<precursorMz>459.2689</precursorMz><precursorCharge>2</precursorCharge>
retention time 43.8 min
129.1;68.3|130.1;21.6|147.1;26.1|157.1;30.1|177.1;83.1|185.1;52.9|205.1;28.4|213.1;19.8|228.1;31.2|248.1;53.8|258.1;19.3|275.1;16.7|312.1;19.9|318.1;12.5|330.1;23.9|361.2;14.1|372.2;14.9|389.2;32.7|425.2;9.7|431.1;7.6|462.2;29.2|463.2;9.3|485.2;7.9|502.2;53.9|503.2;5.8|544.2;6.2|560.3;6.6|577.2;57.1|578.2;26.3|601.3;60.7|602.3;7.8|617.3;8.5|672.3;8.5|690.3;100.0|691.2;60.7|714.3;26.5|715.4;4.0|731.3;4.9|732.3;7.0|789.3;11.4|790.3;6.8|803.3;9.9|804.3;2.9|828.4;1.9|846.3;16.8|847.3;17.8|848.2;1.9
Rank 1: AGVLDTITK
Confidence: 99%
Modified residues: none; Formula: C40H72N10O14; Precursor mass error: +0.3 ppm; Share of listed intensity explained: 41%; Bond coverage: 8 of 8; Neutral mass: 916.523 Da; Residues whose order the peaks leave open: none
Interpreted peaks:
147.1 y1
248.1 y2
361.2 y3
462.2 y4
577.2 y5
690.3 y6
789.3 y7
846.3 y8
228.1 b3
560.3 y5-NH3
672.3 y6-H2O
828.4 y8-H2O
129.1 b2 or y1-H2O
463.2 y4+i
578.2 y5+i
790.3 y7+i

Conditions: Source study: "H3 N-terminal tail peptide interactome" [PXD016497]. The sample derives from Xenopus laevis. Digested with trypsin. Acquisition: HCD on Orbitrap Fusion. Low-resolution MS/MS; allow 0.5 m/z on fragment masses.